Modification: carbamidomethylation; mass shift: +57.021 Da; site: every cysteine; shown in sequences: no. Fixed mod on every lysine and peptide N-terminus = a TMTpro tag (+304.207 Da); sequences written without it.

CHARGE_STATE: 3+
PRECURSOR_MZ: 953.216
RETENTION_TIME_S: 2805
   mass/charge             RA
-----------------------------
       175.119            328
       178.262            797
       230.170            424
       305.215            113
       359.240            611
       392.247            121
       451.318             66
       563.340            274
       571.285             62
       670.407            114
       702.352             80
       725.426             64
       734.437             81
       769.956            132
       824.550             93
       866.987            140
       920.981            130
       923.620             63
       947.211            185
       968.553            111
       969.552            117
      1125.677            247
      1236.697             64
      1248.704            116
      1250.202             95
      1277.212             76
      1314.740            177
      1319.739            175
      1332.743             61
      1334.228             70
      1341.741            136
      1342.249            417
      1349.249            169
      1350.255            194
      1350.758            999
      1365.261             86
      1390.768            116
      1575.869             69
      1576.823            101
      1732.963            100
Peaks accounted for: 359.240 -> y3 | 175.119 -> y1 | 563.340 -> b5^2 | 1125.677 -> b5 | 947.211 -> precursor-H2O^3 | 1319.739 -> y9 | 866.987 -> y13^2 | 769.956 -> b9^2 | 392.247 -> b1 | 1248.704 -> y8 | 1390.768 -> y10 | 670.407 -> b7^2 | 305.215 -> cleaved tag | 1732.963 -> y13 | 1250.202 -> b15^2 | 824.550 -> b2 | 734.437 -> b8^2 | 702.352 -> y6 | 1277.212 -> b16-NH3^2 | 725.426 -> b8-H2O^2 | 923.620 -> b3 | 571.285 -> y5-NH3
Sequence: SKVSDLTQAANKNNDALR
P(correct): 0.99
Theoretical neutral mass: 2856.6239 Da; Bond coverage: 11 of 17; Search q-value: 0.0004; Protein: Desmin (Des, P31001); Species: Mus musculus; Observed mass: 2856.626 Da; Residues whose order the peaks leave open: S4-D5, L6-T7, N11-K12, N13-D15, A16-L17

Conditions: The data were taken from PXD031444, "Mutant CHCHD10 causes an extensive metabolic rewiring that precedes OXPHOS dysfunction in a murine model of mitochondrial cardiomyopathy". The biological material was derived from Mus musculus. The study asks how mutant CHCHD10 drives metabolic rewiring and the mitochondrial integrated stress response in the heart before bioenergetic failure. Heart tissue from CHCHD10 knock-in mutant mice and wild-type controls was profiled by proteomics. Experimental condition: material: heart. Proteolysis: trypsin. Instrument: Orbitrap Fusion Lumos; fragmentation: HCD.